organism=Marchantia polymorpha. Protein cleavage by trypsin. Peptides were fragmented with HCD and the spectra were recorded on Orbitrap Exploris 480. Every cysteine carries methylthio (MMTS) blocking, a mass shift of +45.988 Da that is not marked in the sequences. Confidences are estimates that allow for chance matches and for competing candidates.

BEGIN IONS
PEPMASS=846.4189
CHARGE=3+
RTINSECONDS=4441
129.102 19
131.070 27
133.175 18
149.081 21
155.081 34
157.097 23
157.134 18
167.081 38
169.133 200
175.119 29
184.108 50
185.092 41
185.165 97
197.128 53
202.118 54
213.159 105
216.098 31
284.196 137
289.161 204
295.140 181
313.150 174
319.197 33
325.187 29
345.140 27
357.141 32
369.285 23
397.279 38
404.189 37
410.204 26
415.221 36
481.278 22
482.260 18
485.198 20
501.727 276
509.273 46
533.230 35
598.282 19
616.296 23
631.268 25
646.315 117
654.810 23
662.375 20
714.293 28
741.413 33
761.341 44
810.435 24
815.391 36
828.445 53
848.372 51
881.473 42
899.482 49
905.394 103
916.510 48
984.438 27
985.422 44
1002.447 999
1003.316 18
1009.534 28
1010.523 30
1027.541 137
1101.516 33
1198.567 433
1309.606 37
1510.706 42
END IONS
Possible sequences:
- LVALSEQSAQPSQPVPGSDIEDNR (prob. 99%)
PTMs: none
Chemical formula: C106H173N31O41
Bonds covered: 18 of 23
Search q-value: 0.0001
Source protein: SART-1 family protein DOT2 (AXG93_4776s1070, A0A176VUA6)
Position in protein: 651-674
Taxon: Marchantia polymorpha
Measured neutral mass: 2536.235 Da
Residues the ladder does not order: L1-V2, S5-Q7, P11-Q13
Interpreted peaks:
y1: 175.12
y2: 289.16
y3: 404.19
y4: 533.23
y5: 646.32
y6: 761.34
y7: 848.37
y8: 905.39
y9: 1002.45
y9(2+): 501.73
y10: 1101.52
y11: 1198.57
y14: 1510.71
b2: 213.16
b3: 284.20
b4: 397.28
b7: 741.41
b8: 828.45
b9: 899.48
b10: 1027.54
y9-H2O: 984.44
y9-NH3: 985.42
y12-NH3: 1309.61
y12-H2O(2+): 654.81
b8-H2O: 810.44
b9-H2O: 881.47
b10-H2O: 1009.53
a2: 185.17
a4: 369.29
internal PG: 155.08
internal PS-CO: 157.10
internal PS-H2O: 167.08
internal PV-CO: 169.13
internal PS: 185.09
internal PV: 197.13
internal QS: 216.10
internal QPS-H2O: 295.14
internal QPS: 313.15
internal QPV: 325.19
internal SEQ: 345.14
internal PGSD: 357.14
internal PSQP: 410.20
internal PSQPV: 509.27